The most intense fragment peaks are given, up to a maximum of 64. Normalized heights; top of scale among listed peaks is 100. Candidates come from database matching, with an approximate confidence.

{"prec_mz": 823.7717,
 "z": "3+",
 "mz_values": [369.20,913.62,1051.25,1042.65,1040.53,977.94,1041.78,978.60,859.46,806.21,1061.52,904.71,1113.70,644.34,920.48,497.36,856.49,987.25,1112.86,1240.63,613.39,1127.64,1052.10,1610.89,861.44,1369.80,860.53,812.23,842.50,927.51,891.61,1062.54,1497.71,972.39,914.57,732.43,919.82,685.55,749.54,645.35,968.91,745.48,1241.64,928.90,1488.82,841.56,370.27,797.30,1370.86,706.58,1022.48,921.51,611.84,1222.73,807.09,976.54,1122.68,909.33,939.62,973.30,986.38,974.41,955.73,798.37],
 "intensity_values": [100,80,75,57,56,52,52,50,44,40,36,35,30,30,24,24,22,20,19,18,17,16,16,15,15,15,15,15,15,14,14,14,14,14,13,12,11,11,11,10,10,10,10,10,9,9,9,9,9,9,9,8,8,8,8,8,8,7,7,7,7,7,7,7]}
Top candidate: LLADSLGGEALSLEQLNTFQPPR, firm
Calculated mass: 2468.2911 Da; Explained intensity: 63%; Backbone bonds with an ion: 13 of 22; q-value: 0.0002; Taxon: Ceratopteris richardii; Neutral mass: 2468.293 Da; Order not fixed by the main ion series: L1-L6, G7-E9, P21-R23
Assigned peaks: 369.20 = y3, 913.62 = b18++, 1051.25 = b20++, 1040.53 = b11, 977.94 = b19-H2O++, 859.46 = y7, 806.21 = b16++, 904.71 = b18-H2O++, 644.34 = y5, 497.36 = y4, 856.49 = b9, 987.25 = b19++, 1240.63 = b13, 613.39 = b6, 1127.64 = b12, 1610.89 = b16, 1369.80 = b14, 860.53 = y7 M+1, 842.50 = y7-NH3, 927.51 = b10, 891.61 = y16-H2O++, 1497.71 = b15, 685.55 = b14++, 749.54 = b15++, 645.35 = y5 M+1, 745.48 = y6, 1241.64 = b13 M+1, 928.90 = y17++, 370.27 = y3 M+1, 1370.86 = b14 M+1, 706.58 = y12-H2O++, 611.84 = b13-H2O++, 1222.73 = b13-H2O, 976.54 = y18-H2O++

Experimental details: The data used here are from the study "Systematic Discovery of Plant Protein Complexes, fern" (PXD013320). The origin of the sample is Ceratopteris richardii. Native protein complexes of fern (Ceratopteris richardii) frond extract were separated by size exclusion chromatography to profile co-fractionating proteins. Runs are consecutive fractions of a single separation, with no treatment comparison. Sample conditions: run type: fraction series; material: frond extract; extract: native extract, size exclusion chromatography. Peptides were produced with trypsin as the protease. Source instrument: Orbitrap Fusion. Fragments were measured at unit resolution, so match them within 0.5 m/z.